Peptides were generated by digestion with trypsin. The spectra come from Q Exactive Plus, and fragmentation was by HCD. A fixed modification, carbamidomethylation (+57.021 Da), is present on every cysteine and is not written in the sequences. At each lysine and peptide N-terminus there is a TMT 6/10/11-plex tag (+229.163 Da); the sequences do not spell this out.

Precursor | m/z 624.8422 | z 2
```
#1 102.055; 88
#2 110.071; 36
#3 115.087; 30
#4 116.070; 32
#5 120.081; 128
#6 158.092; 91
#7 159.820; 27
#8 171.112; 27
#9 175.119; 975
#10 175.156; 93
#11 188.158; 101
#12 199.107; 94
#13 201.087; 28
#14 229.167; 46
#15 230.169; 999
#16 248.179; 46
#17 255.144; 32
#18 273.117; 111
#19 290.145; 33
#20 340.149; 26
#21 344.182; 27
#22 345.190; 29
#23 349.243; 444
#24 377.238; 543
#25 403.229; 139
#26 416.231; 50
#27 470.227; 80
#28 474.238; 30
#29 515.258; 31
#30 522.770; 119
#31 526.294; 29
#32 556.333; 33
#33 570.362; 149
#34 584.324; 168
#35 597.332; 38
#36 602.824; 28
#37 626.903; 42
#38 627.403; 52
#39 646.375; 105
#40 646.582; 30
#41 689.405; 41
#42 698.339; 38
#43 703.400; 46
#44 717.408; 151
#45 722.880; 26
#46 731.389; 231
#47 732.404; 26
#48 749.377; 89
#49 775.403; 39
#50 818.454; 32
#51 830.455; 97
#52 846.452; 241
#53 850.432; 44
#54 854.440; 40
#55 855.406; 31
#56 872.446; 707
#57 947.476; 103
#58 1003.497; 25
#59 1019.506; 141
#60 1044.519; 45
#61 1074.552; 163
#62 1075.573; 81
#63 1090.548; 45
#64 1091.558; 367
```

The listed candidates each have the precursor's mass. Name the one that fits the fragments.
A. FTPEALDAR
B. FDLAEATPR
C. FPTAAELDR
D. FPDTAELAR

It is C, FPTAAELDR. Matched b and y ions by option: 4 for A, 4 for B, 8 for C and 5 for D.

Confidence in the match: 99%
Labelled peaks: imm(E) (102.055), imm(F) (120.081), y1-NH3 (158.092), int PT-CO (171.112), y1 (175.119), int PT (199.107), int AE (201.087), whole tag (230.169), y2-NH3 (273.117), y2 (290.145), a1 (349.243), b1 (377.238), y3 (403.229), int PTAAE (470.227), b4 (646.375), b5 (717.408), a6 (818.454), b6 (846.452), y8-H2O (854.440), y8 (872.446)
Another precursor seems to contribute: DAPAFVPPTSGTSLER (3+, m/z 625.33): b2 (416.231), b4 (584.324), b5 (731.389), y7 (749.377), b6 (830.455), y9 (947.476)